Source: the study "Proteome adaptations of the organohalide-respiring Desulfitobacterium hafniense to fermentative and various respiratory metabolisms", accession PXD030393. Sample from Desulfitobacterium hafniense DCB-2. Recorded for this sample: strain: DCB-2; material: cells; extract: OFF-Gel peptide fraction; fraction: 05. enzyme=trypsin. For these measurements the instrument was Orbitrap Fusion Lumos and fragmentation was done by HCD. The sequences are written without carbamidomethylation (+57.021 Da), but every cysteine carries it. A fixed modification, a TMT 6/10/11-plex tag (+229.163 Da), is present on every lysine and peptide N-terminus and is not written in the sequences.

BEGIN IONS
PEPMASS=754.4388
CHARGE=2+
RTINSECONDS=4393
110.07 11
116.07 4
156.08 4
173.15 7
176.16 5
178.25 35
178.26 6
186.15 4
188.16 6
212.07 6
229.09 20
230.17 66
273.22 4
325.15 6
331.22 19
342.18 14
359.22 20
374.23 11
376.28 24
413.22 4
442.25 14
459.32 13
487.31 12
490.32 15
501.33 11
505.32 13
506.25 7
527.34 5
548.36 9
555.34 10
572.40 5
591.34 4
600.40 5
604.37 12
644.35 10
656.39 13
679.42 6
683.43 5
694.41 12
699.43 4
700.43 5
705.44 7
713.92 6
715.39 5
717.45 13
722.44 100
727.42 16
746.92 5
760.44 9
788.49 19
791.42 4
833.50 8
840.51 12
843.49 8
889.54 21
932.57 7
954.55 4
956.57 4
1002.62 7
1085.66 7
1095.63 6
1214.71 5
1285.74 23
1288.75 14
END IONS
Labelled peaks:
int NGG	229.09
intact tag	230.17
a1	331.22
int LNGG	342.18
b1	359.22
y1	376.28
b2-CH4SO	442.25
y3	490.32
b2	506.25
b3-CH4SO	555.34
a3	591.34
y4	604.37
b4-CH4SO	656.39
y5-NH3	700.43
y5	717.45
parent-CH4SO++	722.44
b5-CH4SO	727.42
y6	788.49
b5	791.42
b6-CH4SO	840.51
y7	889.54
b7-CH4SO	954.55
y8	1002.62
y9-CH4SO	1085.66
Suggested sequence: EM[Oxidation]ITALNGGK (prob. 99%)
Mods: oxidation on M2 | Elemental formula: C59[13C]8H116N14[15N]2O20S | Calculated monoisotopic mass: 1506.8482 Da | Mass error: +9.9 ppm | Bond coverage: 8 of 9 | Protein match: Methyl-accepting chemotaxis sensory transducer (Dhaf_2177, B8FSK0) | Protein's organism: Desulfitobacterium hafniense | Observed mass: 1506.863 Da